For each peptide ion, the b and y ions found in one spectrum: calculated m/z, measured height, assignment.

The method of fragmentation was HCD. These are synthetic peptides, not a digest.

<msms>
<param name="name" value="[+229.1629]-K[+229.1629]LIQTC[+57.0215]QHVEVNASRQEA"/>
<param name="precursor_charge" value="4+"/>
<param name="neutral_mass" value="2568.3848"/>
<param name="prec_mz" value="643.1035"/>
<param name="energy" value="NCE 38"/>
<mz>294.218 350.760 407.302 471.331 489.955 521.855 522.978 565.992 590.289 599.015 601.870 620.307 637.029 660.708 661.326 665.899 734.429 775.369 874.438 1003.480 1102.549 1239.608</mz>
<ab>50 80 180 300 390 270 110 240 90 40 370 30 50 20 100 999 140 320 340 529 220 30</ab>
<annotation>"b1^2" "b2^2" "b3^2" "b4^2" "b8^3" "b5^2" "b9^3" "b10^3" "y5" "b11^3" "b6^2" "y11^2" "b12^3" "b13^3" "y6" "b7^2" "b8^2" "y7" "y8" "y9" "y10" "y11"</annotation>
</msms>

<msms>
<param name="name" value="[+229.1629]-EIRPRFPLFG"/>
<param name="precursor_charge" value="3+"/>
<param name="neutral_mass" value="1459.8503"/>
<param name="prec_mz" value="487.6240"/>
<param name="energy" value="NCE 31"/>
<mz>223.108 314.703 359.213 433.245 441.280 472.297 514.814 551.830 563.340 580.313 619.882 833.467</mz>
<ab>350 270 490 40 60 40 60 999 30 20 270 150</ab>
<annotation>"y2" "b3^2" "b1" "y4" "b5^2" "b2" "b6^2" "y9^2" "b7^2" "y5" "b8^2" "y7"</annotation>
</msms>

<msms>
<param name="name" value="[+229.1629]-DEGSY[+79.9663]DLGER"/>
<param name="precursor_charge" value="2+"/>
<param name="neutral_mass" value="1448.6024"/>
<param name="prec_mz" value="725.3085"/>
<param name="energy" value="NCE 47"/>
<mz>175.119 304.162 345.197 361.183 474.267 531.261 589.294 618.293 861.323 976.350 1105.420</mz>
<ab>829 70 539 170 999 170 60 240 60 350 40</ab>
<annotation>"y1" "y2" "b1" "y3" "y4" "b3" "y5" "b4" "b5" "b6" "y9"</annotation>
</msms>

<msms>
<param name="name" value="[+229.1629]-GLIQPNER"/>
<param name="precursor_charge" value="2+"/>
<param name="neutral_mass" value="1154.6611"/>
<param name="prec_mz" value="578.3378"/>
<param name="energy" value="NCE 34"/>
<mz>175.119 287.192 304.162 400.276 418.204 513.360 515.257 641.418 643.316 756.400 852.514 869.484 981.557</mz>
<ab>699 190 50 380 10 519 250 999 120 140 90 70 150</ab>
<annotation>"y1" "b1" "y2" "b2" "y3" "b3" "y4" "b4" "y5" "y6" "b6" "y7" "b7"</annotation>
</msms>

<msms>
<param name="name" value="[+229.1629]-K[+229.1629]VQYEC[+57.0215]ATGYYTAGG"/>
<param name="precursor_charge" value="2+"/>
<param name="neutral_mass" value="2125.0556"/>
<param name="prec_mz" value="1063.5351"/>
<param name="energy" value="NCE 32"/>
<mz>133.061 204.098 305.146 468.209 587.428 669.368 686.497 719.892 748.403 814.555 829.934 911.466 961.990 977.618 997.508 1026.019 1106.661 1266.692 1337.729 1438.776 1495.798 1658.861</mz>
<ab>20 50 40 30 120 330 70 430 999 100 649 240 110 60 30 20 100 60 80 40 50 30</ab>
<annotation>"y2" "y3" "y4" "y5" "b1" "b7^2" "b2" "b8^2" "b9^2" "b3" "b10^2" "b11^2" "b12^2" "b4" "b13^2" "b14^2" "b5" "b6" "b7" "b8" "b9" "b10"</annotation>
</msms>

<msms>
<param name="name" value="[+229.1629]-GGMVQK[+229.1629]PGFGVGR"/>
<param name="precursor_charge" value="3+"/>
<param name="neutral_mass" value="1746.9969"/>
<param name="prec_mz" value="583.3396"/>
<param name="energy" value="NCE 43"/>
<mz>175.119 232.140 287.192 344.213 388.230 475.254 523.819 530.323 535.299 574.322 578.849 587.848 592.320 607.360 637.383 680.894 689.373 702.381 702.903 709.405 731.414 1046.631 1174.689</mz>
<ab>589 150 140 310 200 739 70 669 100 480 50 80 150 140 50 120 999 420 30 210 30 30 50</ab>
<annotation>"y1" "y2" "b1" "b2" "y4" "b3" "y8^2" "b6^2" "y5" "b4" "b7^2" "y9^2" "y6" "b8^2" "y10^2" "b9^2" "y7" "b5" "y11^2" "b10^2" "y12^2" "y8" "y9"</annotation>
</msms>

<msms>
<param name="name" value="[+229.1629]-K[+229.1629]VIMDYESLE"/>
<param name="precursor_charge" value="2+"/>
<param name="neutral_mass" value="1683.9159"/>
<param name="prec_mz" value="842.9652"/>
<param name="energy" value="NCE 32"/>
<mz>148.060 261.145 348.177 523.328 587.428 604.859 669.381 686.497 712.897 769.439 799.581 930.621 1045.648 1208.711 1337.754 1424.786</mz>
<ab>60 80 10 999 60 250 769 50 729 100 60 40 110 40 70 30</ab>
<annotation>"y1" "y2" "y3" "b5^2" "b1" "b6^2" "b7^2" "b2" "b8^2" "b9^2" "b3" "b4" "b5" "b6" "b7" "b8"</annotation>
</msms>

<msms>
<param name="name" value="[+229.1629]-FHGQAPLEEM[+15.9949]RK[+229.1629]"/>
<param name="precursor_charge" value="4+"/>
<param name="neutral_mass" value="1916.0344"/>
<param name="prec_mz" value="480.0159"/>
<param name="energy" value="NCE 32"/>
<mz>257.652 286.163 340.210 350.192 376.276 377.239 383.216 385.711 404.731 406.895 434.237 469.252 490.779 514.298 525.794 555.301 571.319 574.321 609.839 619.822 673.869 699.378 702.379 770.415</mz>
<ab>329 178 96 999 82 164 219 424 55 14 55 96 41 246 150 41 274 890 329 27 55 137 82 178</ab>
<annotation>"b2^2" "b3^2" "y3^2" "b4^2" "y1" "b1" "y7^3" "b5^2" "y4^2" "y8^3" "b6^2" "y5^2" "b7^2" "b2" "y6^2" "b8^2" "b3" "y7^2" "y8^2" "b9^2" "y9^2" "b4" "y10^2" "b5"</annotation>
</msms>

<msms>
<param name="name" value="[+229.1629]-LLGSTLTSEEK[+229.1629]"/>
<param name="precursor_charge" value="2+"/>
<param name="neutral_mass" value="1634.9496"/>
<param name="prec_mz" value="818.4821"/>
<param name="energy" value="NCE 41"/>
<mz>343.254 376.276 456.338 505.318 513.360 600.392 634.361 701.440 721.393 814.524 822.441 915.571 935.525 1036.572 1123.604 1131.646 1180.626 1260.688 1293.710</mz>
<ab>999 609 250 180 190 190 80 210 130 100 130 60 50 30 20 20 40 20 40</ab>
<annotation>"b1" "y1" "b2" "y2" "b3" "b4" "y3" "b5" "y4" "b6" "y5" "b7" "y6" "y7" "y8" "b9" "y9" "b10" "y10"</annotation>
</msms>

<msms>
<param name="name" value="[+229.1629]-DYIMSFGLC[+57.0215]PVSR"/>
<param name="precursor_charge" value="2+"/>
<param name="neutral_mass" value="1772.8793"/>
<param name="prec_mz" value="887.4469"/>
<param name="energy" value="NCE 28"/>
<mz>175.119 345.197 458.272 508.260 621.345 752.385 788.408 839.417 935.477 1022.509 1043.507 1153.549 1156.591 1266.633 1316.622 1429.697</mz>
<ab>340 919 300 649 999 509 390 500 260 589 290 789 330 410 490 450</ab>
<annotation>"y1" "b1" "y4" "b2" "b3" "b4" "y7" "b5" "y8" "y9" "b7" "y10" "b8" "y11" "b9" "y12"</annotation>
</msms>

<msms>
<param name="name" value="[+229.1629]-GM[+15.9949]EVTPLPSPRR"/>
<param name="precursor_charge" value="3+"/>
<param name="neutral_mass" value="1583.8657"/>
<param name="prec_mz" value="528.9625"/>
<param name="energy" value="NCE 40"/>
<mz>175.119 214.640 258.156 287.192 306.682 363.224 411.751 428.273 434.227 462.275 511.809 515.305 563.270 576.330 612.358 662.338 725.442 763.386 822.494 860.439 923.542 973.523</mz>
<ab>769 70 10 70 500 50 300 100 180 70 50 100 539 60 999 230 90 300 310 10 40 20</ab>
<annotation>"y1" "y3^2" "y4^2" "b1" "y5^2" "y6^2" "y7^2" "y3" "b2" "y8^2" "y9^2" "y4" "b3" "y10^2" "y5" "b4" "y6" "b5" "y7" "b6" "y8" "b7"</annotation>
</msms>

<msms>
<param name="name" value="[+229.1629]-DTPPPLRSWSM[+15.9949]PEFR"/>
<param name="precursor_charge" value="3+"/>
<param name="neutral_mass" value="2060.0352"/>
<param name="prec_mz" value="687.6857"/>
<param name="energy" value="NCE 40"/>
<mz>175.119 226.119 274.645 322.187 345.197 446.245 451.230 503.798 543.298 547.314 548.283 640.350 683.869 737.403 757.387 805.914 850.487 1518.752</mz>
<ab>669 10 10 999 549 999 20 140 60 40 210 80 210 20 50 50 110 30</ab>
<annotation>"y1" "y3^2" "y4^2" "y2" "b1" "b2" "y3" "b7^2" "b3" "b8^2" "y4" "b4" "b10^2" "b5" "b11^2" "b12^2" "b6" "y12"</annotation>
</msms>

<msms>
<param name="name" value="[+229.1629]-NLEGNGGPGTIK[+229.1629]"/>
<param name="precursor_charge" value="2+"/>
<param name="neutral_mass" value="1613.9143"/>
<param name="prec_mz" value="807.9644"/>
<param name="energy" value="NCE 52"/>
<mz>344.213 376.276 457.297 489.360 586.340 590.407 643.361 647.429 744.482 757.404 801.503 814.426 871.447</mz>
<ab>999 280 180 60 140 20 60 10 20 60 10 40 30</ab>
<annotation>"b1" "y1" "b2" "y2" "b3" "y3" "b4" "y4" "y5" "b5" "y6" "b6" "b7"</annotation>
</msms>

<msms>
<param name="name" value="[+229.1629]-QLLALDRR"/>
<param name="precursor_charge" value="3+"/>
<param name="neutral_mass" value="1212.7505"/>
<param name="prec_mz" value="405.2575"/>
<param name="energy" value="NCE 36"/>
<mz>166.114 175.119 223.627 315.688 331.220 358.229 428.772 446.247 471.313 584.397 630.368 655.434 743.452 856.536 883.545</mz>
<ab>829 999 30 40 170 959 50 30 849 290 40 150 30 30 80</ab>
<annotation>"y2^2" "y1" "y3^2" "y5^2" "y2" "b1" "y7^2" "y3" "b2" "b3" "y5" "b4" "y6" "y7" "b6"</annotation>
</msms>